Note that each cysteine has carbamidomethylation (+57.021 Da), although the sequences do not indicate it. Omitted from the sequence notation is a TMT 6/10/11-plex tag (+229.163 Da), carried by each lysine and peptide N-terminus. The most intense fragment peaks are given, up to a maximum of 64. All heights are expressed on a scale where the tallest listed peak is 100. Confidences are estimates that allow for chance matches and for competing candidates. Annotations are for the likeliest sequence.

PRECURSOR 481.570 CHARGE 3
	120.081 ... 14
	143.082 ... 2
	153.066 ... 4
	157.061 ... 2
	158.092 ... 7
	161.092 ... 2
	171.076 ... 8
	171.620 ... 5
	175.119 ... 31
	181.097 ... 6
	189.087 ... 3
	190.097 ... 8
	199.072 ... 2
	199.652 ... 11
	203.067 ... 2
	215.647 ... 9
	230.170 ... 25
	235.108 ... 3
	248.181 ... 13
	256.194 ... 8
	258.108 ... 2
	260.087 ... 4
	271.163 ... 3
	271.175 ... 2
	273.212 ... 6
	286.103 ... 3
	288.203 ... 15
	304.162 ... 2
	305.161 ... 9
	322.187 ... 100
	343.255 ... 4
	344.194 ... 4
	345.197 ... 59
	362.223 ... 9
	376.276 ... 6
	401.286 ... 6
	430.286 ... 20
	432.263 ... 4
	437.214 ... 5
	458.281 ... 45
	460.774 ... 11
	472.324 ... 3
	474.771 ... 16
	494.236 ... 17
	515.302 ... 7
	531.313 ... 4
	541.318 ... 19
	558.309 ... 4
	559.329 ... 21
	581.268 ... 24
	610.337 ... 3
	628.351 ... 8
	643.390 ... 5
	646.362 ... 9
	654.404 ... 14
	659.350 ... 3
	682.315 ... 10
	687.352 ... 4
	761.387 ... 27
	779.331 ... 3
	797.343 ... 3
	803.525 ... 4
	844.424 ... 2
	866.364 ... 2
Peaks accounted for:
y1: 175.119
y2: 322.187
y3: 437.214
y4: 494.236
y5: 581.268
y6: 682.315
y7: 797.343
b1: 345.197
b2: 458.281
b3: 559.329
b4: 646.362
b5: 761.387
y1-NH3: 158.092
y2-NH3: 305.161
y7-H2O: 779.331
y8-H2O: 866.364
b3-H2O: 541.318
b4-H2O: 628.351
b6-H2O: 844.424
a2: 430.286
int. TS-CO: 161.092
int. TS-H2O: 171.076
int. TS: 189.087
int. SD: 203.067
int. SGD: 260.087
immonium F: 120.081
tag ion: 230.170
Best candidate: DITSDTSGDFR
Match confidence: 0.99
PTMs: only the fixed ones
Explained intensity: 69%
Cleavages seen: 10 of 10
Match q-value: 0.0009
Residues whose order the peaks leave open: none

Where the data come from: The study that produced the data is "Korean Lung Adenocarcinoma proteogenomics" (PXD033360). This sample is of Homo sapiens origin. Recorded for this sample: material: lung tissue; clinical group: never-smoker lung adenocarcinoma without EGFR or ALK alteration; extract: tryptic peptides, high-pH reversed-phase fraction, global proteome; fraction: 12. Protein digestion was performed with trypsin. Peptides were fragmented with HCD and the spectra were recorded on Q Exactive.